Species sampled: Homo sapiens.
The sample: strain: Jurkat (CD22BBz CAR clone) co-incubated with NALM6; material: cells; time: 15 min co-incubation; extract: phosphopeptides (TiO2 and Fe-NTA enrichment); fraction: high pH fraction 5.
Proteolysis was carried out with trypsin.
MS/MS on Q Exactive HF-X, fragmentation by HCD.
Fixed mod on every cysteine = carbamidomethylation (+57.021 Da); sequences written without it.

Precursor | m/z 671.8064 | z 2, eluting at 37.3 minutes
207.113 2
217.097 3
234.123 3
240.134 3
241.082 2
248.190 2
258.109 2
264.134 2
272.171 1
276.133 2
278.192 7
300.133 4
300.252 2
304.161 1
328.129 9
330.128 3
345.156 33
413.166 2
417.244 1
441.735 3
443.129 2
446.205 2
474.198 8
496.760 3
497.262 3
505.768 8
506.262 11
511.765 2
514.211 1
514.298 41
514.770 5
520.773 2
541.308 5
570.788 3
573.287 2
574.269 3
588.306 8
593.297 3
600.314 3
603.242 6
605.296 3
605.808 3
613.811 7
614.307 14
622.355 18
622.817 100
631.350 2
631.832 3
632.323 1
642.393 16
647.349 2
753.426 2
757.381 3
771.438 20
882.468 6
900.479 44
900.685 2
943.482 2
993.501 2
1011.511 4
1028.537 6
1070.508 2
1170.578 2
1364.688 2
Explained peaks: 304.161 -> y2 +ER; 417.244 -> y3 +L; 514.298 -> y4 +P; 642.393 -> y5 +K; 771.438 -> y6 +E; 900.479 -> y7 +E; 1028.537 -> y8 +Q; 514.770 -> y8 2+; 588.306 -> y9 2+ +F; 443.129 -> b3 +S(+79.97)FQ; 753.426 -> y6-H2O; 882.468 -> y7-H2O; 441.735 -> y7-H2O 2+; 1011.511 -> y8-NH3; 505.768 -> y8-H2O 2+; 506.262 -> y8-NH3 2+; 217.097 -> b2-H3PO4; 345.156 -> b3-H3PO4; 474.198 -> b4-H3PO4; 603.242 -> b5-H3PO4; 1070.508 -> b9-H3PO4; 622.817 -> precursor-H3PO4 2+; 258.109 -> internal QE; 276.133 -> internal FQ
Rank 1: S(+79.97)FQEEKPLER
Confidence in the match: 0.99
Theoretical neutral mass: 1341.5966 Da | Precursor error: +1.2 ppm | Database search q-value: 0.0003 | Protein match: Centrosome-associated protein ALMS1 (ALMS1, Q8TCU4) | Measured neutral mass: 1341.598 Da | Residues the ladder does not order: E9-R10